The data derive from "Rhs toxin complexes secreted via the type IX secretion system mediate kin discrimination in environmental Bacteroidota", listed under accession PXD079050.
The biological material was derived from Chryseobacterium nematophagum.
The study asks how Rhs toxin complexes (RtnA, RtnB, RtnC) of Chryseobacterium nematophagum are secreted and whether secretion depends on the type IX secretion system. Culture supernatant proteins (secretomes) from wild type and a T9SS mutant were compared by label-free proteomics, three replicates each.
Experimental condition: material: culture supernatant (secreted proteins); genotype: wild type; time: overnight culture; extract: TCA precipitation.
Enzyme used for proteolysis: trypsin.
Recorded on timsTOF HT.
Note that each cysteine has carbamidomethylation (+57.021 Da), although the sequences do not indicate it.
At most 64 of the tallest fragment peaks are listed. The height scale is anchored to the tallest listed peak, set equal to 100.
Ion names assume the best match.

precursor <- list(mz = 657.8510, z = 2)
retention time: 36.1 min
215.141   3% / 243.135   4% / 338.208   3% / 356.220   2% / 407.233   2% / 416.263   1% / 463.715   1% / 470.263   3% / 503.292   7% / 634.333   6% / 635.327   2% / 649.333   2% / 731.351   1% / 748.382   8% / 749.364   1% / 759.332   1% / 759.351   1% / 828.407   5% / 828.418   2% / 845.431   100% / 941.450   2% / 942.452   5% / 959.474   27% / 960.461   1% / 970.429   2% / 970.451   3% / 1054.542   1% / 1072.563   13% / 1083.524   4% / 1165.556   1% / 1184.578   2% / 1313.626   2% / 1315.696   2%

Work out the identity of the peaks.
416.263 -> y3+; 503.292 -> y4+; 634.333 -> y5+; 748.382 -> y6+; 845.431 -> y7+; 959.474 -> y8+; 1072.563 -> y9+; 243.135 -> b2+; 356.220 -> b3+; 470.263 -> b4+; 731.351 -> y6-NH3+; 828.407 -> y7-NH3+; 942.452 -> y8-NH3+; 1054.542 -> y9-H2O+; 338.208 -> b3-H2O+; 215.141 -> a2+; 649.333 -> parent-NH3++

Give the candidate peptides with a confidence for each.
EILNPNMSQLR, 0.99

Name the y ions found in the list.
y3, y4, y5, y6, y7, y8 and y9.